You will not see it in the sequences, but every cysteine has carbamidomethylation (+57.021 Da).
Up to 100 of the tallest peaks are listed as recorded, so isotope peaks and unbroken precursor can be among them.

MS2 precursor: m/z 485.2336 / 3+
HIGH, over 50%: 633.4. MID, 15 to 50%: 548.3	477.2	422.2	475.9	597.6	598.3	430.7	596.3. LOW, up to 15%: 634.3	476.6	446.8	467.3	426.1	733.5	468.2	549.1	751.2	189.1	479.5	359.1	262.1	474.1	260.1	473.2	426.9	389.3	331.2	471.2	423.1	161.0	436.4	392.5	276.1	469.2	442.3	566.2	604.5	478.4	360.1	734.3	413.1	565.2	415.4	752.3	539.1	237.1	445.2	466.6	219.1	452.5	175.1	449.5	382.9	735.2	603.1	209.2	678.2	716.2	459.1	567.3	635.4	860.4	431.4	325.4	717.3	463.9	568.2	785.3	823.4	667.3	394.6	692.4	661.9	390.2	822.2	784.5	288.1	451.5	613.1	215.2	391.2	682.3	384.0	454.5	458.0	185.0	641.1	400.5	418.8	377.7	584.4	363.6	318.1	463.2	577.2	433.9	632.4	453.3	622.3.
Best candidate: GMAVEDPSANHGLR
Probability: 99%
Elemental formula: C59H96N20O21S | Share of listed intensity explained: 34% | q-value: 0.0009 | Protein match: Lipoxygenase (KP509_04G085100, A0A8T2UYV8) | Organism: Ceratopteris richardii
Fragment assignments: 175.1 = y1+ | 189.1 = b2+ | 260.1 = b3+ | 359.1 = b4+ | 548.3 = y10++ | 596.3 = y5+ | 597.6 = y11++ | 603.1 = b6+ | 633.4 = y12++

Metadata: The specimen is from Ceratopteris richardii. Conditions of this sample: run type: fraction series; material: frond extract; extract: native extract, size exclusion chromatography. Enzymatic digestion was performed using trypsin. Mass spectrometer: Orbitrap Fusion. Fragments were measured at unit resolution, so match them within 0.5 m/z.